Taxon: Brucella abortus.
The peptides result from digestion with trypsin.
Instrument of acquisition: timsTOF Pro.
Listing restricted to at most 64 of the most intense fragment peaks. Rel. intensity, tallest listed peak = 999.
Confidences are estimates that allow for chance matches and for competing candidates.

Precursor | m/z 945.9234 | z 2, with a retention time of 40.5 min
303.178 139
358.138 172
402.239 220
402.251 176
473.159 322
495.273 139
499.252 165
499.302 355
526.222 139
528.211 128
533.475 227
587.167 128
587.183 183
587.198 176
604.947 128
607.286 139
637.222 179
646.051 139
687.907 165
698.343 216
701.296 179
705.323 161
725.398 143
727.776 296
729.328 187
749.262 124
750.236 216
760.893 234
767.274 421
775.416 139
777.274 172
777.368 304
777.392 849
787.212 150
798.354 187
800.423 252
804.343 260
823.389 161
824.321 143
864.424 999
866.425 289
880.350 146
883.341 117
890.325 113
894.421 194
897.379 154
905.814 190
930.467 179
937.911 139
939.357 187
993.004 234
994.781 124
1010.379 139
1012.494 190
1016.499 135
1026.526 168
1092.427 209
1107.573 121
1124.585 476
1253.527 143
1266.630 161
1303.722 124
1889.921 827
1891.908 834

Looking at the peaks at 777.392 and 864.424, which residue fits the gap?
The separation is 87.032, consistent with serine (S) at residue mass 87.032.

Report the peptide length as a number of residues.
It contains 15 residues.

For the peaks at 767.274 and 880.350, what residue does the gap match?
The interval measures 113.076 and matches leucine or isoleucine (L/I), residue mass 113.084.

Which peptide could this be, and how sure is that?
NNEDMYLFSPYDVQR
Assignment confidence: high

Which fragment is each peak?
303.178 is y2; 402.251 is y3; 777.392 is y6; 864.424 is y7; 1124.585 is y9; 358.138 is b3; 473.159 is b4; 767.274 is b6; 880.350 is b7; 587.183 is b5-NH3; 749.262 is b6-H2O; 750.236 is b6-NH3; 1010.379 is b8-NH3

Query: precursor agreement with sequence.
Computed m/z 945.9200, giving +3.6 ppm error.